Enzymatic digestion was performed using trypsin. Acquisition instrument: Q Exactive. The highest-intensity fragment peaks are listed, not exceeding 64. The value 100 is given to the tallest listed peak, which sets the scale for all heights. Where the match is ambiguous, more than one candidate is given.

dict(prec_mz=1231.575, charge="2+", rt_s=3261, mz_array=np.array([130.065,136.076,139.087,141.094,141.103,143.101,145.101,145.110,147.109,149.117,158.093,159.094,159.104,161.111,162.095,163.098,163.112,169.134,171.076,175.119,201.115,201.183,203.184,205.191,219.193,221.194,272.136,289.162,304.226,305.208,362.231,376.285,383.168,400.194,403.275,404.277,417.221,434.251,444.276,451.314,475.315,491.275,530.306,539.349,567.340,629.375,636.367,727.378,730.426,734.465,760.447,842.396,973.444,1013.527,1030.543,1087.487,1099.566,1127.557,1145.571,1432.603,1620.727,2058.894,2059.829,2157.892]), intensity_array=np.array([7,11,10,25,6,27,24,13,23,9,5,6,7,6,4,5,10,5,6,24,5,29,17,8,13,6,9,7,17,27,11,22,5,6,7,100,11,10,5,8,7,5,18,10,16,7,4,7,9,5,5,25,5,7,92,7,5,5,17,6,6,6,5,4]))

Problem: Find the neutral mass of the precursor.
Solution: The neutral mass is 2461.135 Da, from (m/z − 1.00728) × 2.

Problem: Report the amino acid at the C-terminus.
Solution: R (arginine).

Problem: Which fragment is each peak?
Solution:
* 175.12 = y1+
* 289.16 = y2+
* 417.22 = y3+
* 530.31 = y4+
* 629.38 = y5+
* 730.43 = y6+
* 1030.54 = y9+
* 1145.57 = y10+
* 1620.73 = y14+
* 404.28 = b1+
* 567.34 = b2+
* 727.38 = b3+
* 842.40 = b4+
* 973.44 = b5+
* 1087.49 = b6+
* 1432.60 = b9+
* 158.09 = y1-NH3+
* 272.14 = y2-NH3+
* 400.19 = y3-NH3+
* 1013.53 = y9-NH3+
* 1127.56 = y10-H2O+
* 376.29 = a1+
* 539.35 = a2+
* 136.08 = Y immonium
* 159.09 = W immonium

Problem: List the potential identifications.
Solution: [iTRAQ8plex]-VYC[Carbamidomethyl]DMNTEN[Deamidated]GGWTVIQNR
Certainty: 99%

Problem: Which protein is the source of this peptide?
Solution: Fibrinogen beta chain (FGB, P02675), residues 268 to 285.